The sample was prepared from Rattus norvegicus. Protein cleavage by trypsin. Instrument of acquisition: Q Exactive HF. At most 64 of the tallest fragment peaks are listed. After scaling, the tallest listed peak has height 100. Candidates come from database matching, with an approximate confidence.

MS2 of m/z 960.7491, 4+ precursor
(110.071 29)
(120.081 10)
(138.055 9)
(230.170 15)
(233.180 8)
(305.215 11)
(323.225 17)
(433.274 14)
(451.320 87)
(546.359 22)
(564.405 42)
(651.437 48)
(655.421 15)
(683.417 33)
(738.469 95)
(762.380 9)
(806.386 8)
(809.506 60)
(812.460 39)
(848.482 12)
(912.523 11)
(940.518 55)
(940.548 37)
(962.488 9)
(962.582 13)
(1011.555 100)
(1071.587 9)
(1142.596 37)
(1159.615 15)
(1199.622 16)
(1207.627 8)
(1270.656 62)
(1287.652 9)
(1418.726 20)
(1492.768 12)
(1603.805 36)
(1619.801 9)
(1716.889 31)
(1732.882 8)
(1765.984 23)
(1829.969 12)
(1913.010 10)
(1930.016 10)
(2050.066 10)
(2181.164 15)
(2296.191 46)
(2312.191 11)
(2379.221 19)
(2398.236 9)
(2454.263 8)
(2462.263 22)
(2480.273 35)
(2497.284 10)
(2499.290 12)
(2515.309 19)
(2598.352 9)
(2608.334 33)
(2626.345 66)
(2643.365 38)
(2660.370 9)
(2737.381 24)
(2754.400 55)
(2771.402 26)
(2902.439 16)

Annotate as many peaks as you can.
451.32 [y1], 564.41 [y2], 651.44 [y3], 738.47 [y4], 809.51 [y5], 940.55 [y6], 433.27 [b1], 546.36 [b2], 683.42 [b3], 812.46 [b4], 940.52 [b5], 1011.56 [b6], 1142.60 [b7], 1270.66 [b8], 1930.02 [b14], 2497.28 [b19], 1913.01 [b14-NH3], 2050.07 [b15-NH3], 2379.22 [b18-NH3], 2480.27 [b19-NH3], 2608.33 [b20-NH3], 655.42 [a3], 912.52 [a5], 110.07 [immonium H], 120.08 [immonium F], 305.22 [intact tag]

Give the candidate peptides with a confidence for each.
1) [TMTpro]-QLHEQAMQFGQLLTHLDTTQQM[Oxidation]MASSLK[TMTpro], 95%

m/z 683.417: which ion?
mz=683.417; ion=b3; description=the first 3 residues (QLH), charge 1+

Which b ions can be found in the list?
b1, b2, b3, b4, b5, b6, b7, b8, b14 and b19.